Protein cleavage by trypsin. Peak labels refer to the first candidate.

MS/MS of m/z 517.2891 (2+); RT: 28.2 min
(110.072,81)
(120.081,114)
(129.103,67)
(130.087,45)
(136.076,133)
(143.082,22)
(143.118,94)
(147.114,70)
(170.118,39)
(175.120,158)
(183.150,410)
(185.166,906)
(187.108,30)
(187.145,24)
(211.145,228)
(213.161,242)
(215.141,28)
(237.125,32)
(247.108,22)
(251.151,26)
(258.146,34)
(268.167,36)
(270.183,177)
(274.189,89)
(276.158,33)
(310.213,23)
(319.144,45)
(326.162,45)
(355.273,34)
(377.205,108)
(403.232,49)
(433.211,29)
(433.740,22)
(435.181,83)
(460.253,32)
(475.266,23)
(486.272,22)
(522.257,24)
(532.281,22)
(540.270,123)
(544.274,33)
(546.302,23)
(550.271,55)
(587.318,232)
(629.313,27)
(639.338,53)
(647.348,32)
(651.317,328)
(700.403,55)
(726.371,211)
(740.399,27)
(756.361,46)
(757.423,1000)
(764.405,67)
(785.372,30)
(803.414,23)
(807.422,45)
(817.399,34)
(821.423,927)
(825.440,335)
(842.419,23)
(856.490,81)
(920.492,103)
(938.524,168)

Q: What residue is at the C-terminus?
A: Arginine, R.

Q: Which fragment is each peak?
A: 175.120 y(1); 185.166 a(2); 187.145 internal-IT-CO; 213.161 b(2); 215.141 internal-IT; 270.183 b(3); 274.189 y(2); 326.162 y(5)²⁺; 403.232 y(3); 486.272 y(4)-CH4SO; 550.271 y(4); 587.318 y(5)-CH4SO; 651.317 y(5); 700.403 y(6)-CH4SO; 757.423 y(7)-CH4SO; 764.405 y(6); 803.414 y(7)-H2O; 821.423 y(7); 856.490 y(8)-CH4SO; 920.492 y(8)

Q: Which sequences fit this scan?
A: LVGITM[Oxidation]EVR 99%